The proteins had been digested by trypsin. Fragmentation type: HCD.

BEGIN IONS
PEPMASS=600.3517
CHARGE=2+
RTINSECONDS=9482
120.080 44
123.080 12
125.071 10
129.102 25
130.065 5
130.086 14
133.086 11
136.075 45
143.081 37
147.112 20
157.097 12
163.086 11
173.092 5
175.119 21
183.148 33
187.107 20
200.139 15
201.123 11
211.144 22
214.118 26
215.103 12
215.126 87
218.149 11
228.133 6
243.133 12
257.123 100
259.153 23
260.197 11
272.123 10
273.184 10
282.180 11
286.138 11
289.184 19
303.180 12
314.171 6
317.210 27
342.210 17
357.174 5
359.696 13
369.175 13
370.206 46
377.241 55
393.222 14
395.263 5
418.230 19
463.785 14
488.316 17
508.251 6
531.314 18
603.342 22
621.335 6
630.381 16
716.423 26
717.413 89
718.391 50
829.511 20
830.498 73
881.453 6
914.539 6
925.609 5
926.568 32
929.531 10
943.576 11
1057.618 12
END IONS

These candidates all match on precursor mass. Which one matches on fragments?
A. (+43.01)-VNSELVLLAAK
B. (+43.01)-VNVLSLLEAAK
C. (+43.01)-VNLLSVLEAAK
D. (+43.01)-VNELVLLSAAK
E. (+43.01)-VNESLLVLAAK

C.

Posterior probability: 99%
Identified fragments: 129.102: y1-H2O, 130.086: y1-NH3, 143.081: b1, 147.112: y1, 187.107: int SV, 200.139: y2-H2O, 201.123: y2-NH3, 218.149: y2, 228.133: int NL, 243.133: int LE, 257.123: b2, 272.123: int EAA, 289.184: y3, 314.171: int LEA, 342.210: a3, 370.206: b3, 418.230: y4, 463.785: y9-NH3++, 531.314: y5, 630.381: y6, 717.413: y7, 830.498: y8, 926.568: y9-NH3, 943.576: y9, 1057.618: y10